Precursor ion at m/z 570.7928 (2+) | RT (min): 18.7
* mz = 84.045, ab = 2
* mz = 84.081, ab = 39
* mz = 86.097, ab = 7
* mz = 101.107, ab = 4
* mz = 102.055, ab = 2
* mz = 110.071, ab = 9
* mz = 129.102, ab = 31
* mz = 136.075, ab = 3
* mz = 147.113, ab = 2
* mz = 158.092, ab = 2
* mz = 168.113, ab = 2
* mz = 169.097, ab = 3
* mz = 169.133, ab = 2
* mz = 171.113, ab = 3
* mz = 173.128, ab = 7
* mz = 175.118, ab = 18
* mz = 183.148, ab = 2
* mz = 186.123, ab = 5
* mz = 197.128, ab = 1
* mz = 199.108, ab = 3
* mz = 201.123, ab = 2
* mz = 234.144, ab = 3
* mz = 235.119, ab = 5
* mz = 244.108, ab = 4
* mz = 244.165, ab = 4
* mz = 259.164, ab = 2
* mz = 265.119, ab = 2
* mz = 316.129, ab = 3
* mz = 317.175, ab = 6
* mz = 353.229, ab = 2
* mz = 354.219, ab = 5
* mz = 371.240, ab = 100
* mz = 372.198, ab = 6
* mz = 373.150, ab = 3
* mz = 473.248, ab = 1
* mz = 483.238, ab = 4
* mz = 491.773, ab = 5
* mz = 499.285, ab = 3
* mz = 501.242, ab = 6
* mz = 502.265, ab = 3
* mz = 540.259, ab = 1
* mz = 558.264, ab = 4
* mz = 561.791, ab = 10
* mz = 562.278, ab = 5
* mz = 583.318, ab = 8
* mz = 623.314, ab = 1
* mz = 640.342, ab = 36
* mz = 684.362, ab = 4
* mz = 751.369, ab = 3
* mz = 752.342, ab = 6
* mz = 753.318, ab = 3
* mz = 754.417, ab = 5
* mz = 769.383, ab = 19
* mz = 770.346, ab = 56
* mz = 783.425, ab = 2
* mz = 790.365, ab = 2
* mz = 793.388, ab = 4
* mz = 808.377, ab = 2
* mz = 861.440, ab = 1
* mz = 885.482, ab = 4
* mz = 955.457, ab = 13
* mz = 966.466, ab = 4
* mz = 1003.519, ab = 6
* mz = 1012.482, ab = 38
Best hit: KGWEGPDPVR
Probability: 99%
Modified residues: none
Chemical formula: C51H77N15O15
Monoisotopic mass: 1139.5724 Da
Mass error: -1.1 ppm
Backbone bonds with an ion: 7 of 9
Taxon: Sordaria macrospora
Precursor neutral mass: 1139.571 Da
Order not shown by the fragments: P6-D7, P8-V9
Peak identities: 371.240 (y3) | 770.346 (b7) | 84.081 (imm K-NH3) | 1012.482 (y9) | 640.342 (y6) | 769.383 (y7) | 175.118 (y1) | 955.457 (y8) | 561.791 (parent-H2O++) | 583.318 (y5) | 501.242 (b4) | 372.198 (b3) | 752.342 (b7-H2O) | 186.123 (b2) | 562.278 (parent-NH3++) | 483.238 (b4-H2O) | 558.264 (b5) | 244.108 (internal GW) | 966.466 (b9) | 101.107 (a1) | 753.318 (b7-NH3) | 751.369 (y7-H2O) | 373.150 (internal GWE) | 169.097 (b2-NH3) | 316.129 (internal WE) | 158.092 (y1-NH3) | 168.113 (b2-H2O) | 84.045 (imm E-H2O) | 102.055 (imm E) | 353.229 (y3-H2O) | 169.133 (internal PV-CO) | 197.128 (internal PV) | 473.248 (a4) | 623.314 (y6-NH3) | 540.259 (b5-H2O)

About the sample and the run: The sample was prepared from Sordaria macrospora. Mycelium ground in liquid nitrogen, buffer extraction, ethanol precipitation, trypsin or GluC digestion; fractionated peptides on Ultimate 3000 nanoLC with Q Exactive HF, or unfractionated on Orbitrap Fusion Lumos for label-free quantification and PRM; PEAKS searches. Sample details: strain: R19027 (wild type); genotype: wild type; genome: PRJNA391581; material: mycelium; time: 7 days; medium: BMM liquid medium; method: trypsin digestion, pH 8. Digestion of the proteins employed trypsin.